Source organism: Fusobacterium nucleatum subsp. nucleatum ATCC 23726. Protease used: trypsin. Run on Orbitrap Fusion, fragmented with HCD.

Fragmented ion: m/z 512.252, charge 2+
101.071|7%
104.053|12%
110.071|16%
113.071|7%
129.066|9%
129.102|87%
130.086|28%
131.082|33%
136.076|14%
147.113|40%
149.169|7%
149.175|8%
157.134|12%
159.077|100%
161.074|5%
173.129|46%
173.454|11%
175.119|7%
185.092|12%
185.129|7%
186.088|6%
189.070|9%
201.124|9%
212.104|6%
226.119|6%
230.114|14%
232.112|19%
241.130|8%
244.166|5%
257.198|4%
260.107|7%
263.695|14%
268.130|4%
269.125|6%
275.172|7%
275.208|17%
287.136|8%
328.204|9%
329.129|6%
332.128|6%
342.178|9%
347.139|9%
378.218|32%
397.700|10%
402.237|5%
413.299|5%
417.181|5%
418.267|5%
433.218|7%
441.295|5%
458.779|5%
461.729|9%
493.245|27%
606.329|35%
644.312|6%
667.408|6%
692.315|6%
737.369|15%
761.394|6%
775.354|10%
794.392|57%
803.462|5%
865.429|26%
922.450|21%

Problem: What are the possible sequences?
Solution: TGAGMLDCKK - 0.99

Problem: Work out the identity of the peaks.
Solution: {"internal-GA-CO": 101.071, "imm(M)": 104.053, "internal-GA": 129.066, "y1-H2O": 129.102, "y1-NH3": 130.086, "a2": 131.082, "y1": 147.113, "b2": 159.077, "internal-GM-CO": 161.074, "internal-GAG": 186.088, "internal-GM": 189.070, "b3-H2O": 212.104, "b3": 230.114, "internal-CK": 232.112, "y2-H2O": 257.198, "internal-AGM": 260.107, "b4-H2O": 269.125, "y2": 275.208, "b4": 287.136, "internal-LDC": 332.128, "internal-DCK": 347.139, "y3": 378.218, "y7^2": 397.700, "internal-GMLD": 417.181, "y8^2": 433.218, "y9^2": 461.729, "y4": 493.245, "y5": 606.329, "y6": 737.369, "y7": 794.392, "y8": 865.429, "y9": 922.450}

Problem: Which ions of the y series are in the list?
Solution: y1, y2, y3, y4, y5, y6, y7, y8 and y9.

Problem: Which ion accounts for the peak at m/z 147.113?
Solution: m/z 147.113 is assigned as y1, that is, the last residue (K), charge 1+.

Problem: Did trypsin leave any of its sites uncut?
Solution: Missed cleavage count: 1; located after K9.

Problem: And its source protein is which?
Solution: Elongation factor Ts (tsf, Q8R600), residues 16 to 25.